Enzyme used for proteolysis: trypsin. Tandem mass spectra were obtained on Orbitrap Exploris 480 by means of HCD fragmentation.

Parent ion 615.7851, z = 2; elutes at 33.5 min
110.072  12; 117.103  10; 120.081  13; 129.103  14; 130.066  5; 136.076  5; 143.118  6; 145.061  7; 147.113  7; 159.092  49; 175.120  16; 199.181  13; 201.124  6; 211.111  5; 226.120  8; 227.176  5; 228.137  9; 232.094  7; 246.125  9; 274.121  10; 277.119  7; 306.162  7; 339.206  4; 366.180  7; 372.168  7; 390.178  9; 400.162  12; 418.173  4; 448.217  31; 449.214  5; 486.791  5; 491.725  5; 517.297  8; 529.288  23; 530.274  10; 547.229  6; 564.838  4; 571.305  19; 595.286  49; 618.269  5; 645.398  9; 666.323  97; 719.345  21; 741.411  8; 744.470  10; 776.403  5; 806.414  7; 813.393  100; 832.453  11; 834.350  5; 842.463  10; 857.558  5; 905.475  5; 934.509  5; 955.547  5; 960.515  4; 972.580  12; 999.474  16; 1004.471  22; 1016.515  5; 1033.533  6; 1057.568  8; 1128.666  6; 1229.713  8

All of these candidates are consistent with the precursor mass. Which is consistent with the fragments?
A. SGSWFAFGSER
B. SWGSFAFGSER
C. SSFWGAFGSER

Option A: SGSWFAFGSER.

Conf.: 99%
Explained peaks: 120.081 (immonium F), 145.061 (b2), 159.092 (immonium W), 175.120 (y1), 232.094 (b3), 246.125 (internal SW-CO), 274.121 (internal SW), 390.178 (a4), 400.162 (b4-H2O), 418.173 (b4), 448.217 (y4), 491.725 (y8-NH3 2+), 547.229 (b5-H2O), 595.286 (y5), 618.269 (b6-H2O), 666.323 (y6), 813.393 (y7), 999.474 (y8)
Likely interfering peptide: VQVEHPITEVVTGVDIVKEQIK (4+), giving 147.113 (y1), 228.137 (b2), 517.297 (y4), 645.398 (y5), 744.470 (y6), 972.580 (y8), 1033.533 (b9), 1128.666 (y10), 1229.713 (y11)